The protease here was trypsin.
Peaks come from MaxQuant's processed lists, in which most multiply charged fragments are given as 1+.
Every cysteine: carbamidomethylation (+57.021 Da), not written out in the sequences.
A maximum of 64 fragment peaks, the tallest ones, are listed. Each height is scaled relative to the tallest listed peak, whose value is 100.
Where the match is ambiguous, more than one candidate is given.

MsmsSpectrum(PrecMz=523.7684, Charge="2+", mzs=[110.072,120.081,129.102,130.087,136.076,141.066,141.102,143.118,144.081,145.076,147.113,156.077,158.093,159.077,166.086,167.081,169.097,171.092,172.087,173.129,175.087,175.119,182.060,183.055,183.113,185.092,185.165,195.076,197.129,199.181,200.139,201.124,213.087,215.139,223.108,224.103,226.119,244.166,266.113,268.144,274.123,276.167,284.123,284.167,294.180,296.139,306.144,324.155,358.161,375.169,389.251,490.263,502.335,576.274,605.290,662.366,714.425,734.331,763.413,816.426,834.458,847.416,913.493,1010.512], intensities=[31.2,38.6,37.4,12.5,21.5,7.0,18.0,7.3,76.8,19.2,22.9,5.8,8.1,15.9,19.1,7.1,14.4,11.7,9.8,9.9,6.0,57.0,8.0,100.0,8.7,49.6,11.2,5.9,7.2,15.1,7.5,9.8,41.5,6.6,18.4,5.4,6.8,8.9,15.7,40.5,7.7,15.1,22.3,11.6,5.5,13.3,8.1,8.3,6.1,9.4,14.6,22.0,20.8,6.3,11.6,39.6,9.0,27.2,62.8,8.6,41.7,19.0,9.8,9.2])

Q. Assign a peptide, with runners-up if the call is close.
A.
1. DPATCLITR - high

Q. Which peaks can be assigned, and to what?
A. 158.09 is y1-NH3 | 175.12 is y1 | 185.09 is a2 | 195.08 is b2-H2O | 213.09 is b2 | 266.11 is b3-H2O | 276.17 is y2 | 284.12 is b3 | 375.17 is internal TCL | 389.25 is y3 | 502.34 is y4 | 662.37 is y5 | 763.41 is y6 | 834.46 is y7 | 913.49 is y8-H2O

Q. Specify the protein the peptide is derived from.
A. AT-rich interactive domain-containing protein 2 (LOC118271180, A0A9R0DQW4, Spodoptera frugiperda), residues 387 to 395.

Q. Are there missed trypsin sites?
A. None.